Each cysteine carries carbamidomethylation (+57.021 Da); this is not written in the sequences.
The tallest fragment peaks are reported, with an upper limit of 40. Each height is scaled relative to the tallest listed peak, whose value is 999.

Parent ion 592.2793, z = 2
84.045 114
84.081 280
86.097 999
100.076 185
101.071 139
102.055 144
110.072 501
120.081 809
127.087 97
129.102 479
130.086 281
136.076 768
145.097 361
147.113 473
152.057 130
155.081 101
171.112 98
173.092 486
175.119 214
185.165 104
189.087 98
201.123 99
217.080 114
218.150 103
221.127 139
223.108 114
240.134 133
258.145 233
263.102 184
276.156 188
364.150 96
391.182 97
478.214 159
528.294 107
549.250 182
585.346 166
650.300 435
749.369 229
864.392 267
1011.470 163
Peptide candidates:
#1 ATFDVTASDEK (very strong)
Chemical formula: C50H78N12O21 | Monoisotopic mass: 1182.5404 Da | Precursor mass error: +3.0 ppm | Bond coverage: 9 of 10 | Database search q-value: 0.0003 | From protein: ILEI/PANDER domain-containing protein (famp-1, Q688B0) | Location: 129-139 | Measured neutral mass: 1182.544 Da | Order not fixed by the main ion series: A1-T2
Assignments: [(147.113, "y1"), (276.156, "y2"), (391.182, "y3"), (478.214, "y4"), (549.250, "y5"), (650.300, "y6"), (749.369, "y7"), (864.392, "y8"), (1011.470, "y9"), (173.092, "b2"), (129.102, "y1-H2O"), (130.086, "y1-NH3"), (258.145, "y2-H2O"), (155.081, "b2-H2O"), (145.097, "a2"), (201.123, "int VT"), (263.102, "int FD"), (364.150, "int TFD"), (84.045, "imm. E-H2O"), (84.081, "imm. K-NH3"), (102.055, "imm. E"), (120.081, "imm. F")]

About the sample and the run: Species listed for the study: Caenorhabditis elegans and Homo sapiens. The peptides result from digestion with trypsin. Note that the data were acquired on Q Exactive HF with HCD fragmentation.